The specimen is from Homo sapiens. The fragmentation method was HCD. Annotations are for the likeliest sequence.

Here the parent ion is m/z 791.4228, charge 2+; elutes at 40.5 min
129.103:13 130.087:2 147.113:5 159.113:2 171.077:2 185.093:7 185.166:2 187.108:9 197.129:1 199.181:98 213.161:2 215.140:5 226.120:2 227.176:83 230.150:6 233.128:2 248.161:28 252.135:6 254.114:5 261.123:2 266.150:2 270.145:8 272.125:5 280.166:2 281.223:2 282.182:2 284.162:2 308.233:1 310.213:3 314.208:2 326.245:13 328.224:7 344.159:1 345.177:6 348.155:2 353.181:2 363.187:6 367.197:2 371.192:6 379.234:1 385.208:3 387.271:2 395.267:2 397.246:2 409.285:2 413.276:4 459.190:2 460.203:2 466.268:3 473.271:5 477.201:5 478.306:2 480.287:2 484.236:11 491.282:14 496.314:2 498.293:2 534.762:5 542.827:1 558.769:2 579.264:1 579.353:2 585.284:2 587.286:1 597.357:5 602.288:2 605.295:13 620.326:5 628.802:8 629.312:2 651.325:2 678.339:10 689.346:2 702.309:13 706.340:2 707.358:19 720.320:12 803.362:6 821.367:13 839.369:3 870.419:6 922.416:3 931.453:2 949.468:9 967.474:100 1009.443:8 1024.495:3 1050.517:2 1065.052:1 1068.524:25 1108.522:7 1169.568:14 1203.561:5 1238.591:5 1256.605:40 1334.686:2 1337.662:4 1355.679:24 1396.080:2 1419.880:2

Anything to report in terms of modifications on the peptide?
No reportable modification.

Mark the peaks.
147.113: y1; 248.161: y2; 363.187: y3; 491.282: y4; 620.326: y5; 707.358: y6; 870.419: y7; 967.474: y8; 484.236: y8++; 1068.524: y9; 534.762: y9++; 1169.568: y10; 585.284: y10++; 1256.605: y11; 628.802: y11++; 1355.679: y12; 678.339: y12++; 227.176: b2; 326.245: b3; 413.276: b4; 1334.686: b12; 129.103: y1-H2O; 130.087: y1-NH3; 230.150: y2-H2O; 345.177: y3-H2O; 473.271: y4-H2O; 689.346: y6-H2O; 949.468: y8-H2O; 1050.517: y9-H2O; 1238.591: y11-H2O; 1337.662: y12-H2O; 308.233: b3-H2O; 395.267: b4-H2O; 496.314: b5-H2O; 597.357: b6-H2O; 199.181: a2; 159.113: internal VS-CO; 185.166: internal IV-CO; 187.108: internal VS; 213.161: internal IV; 233.128: internal PY-CO; 261.123: internal PY; 348.155: internal PYS; 460.203: internal SEKD; 477.201: internal PYSE; 605.295: internal PYSEK; 720.320: internal PYSEKD

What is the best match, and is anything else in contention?
  LIVSTTPYSEKDTK	confident, 99%

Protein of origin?
RuvB-like 2 (RUVBL2, Q9Y230), residues 355 to 368.